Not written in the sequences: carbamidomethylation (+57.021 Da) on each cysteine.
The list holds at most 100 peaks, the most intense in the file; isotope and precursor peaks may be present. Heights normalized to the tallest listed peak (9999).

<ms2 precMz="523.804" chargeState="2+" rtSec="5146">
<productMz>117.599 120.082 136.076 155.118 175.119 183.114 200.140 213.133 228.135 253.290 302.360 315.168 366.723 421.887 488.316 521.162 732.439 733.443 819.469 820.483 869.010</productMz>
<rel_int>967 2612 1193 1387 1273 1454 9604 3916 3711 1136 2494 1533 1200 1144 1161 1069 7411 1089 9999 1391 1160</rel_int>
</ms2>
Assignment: NISPFTLVR, probability 99%
Modified residues: none; Monoisotopic mass: 1045.5920 Da; Explained intensity: 70%; Backbone bonds with an ion: 4 of 8; Organism: Saccharomyces cerevisiae; Measured neutral mass: 1045.593 Da; Order not shown by the fragments: N1-I2, P4-F5, T6-V8
Peak identities: 175.119: y1 +R; 488.316: y4 +TLV; 732.439: y6 +PF; 366.723: y6^2+; 819.469: y7 +S; 228.135: b2 +NI; 315.168: b3 +S; 200.140: a2; 120.082: imm(F); 733.443: y6 13C

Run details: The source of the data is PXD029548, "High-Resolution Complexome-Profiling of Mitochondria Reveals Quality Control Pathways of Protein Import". Organism(s): Saccharomyces cerevisiae. Experimental condition: material: isolated mitochondria; extract: digitonin-solubilised protein complexes, blue native gel slice; fraction: gel slice 113. The digesting enzyme was trypsin. The instrument was Orbitrap Exploris 480.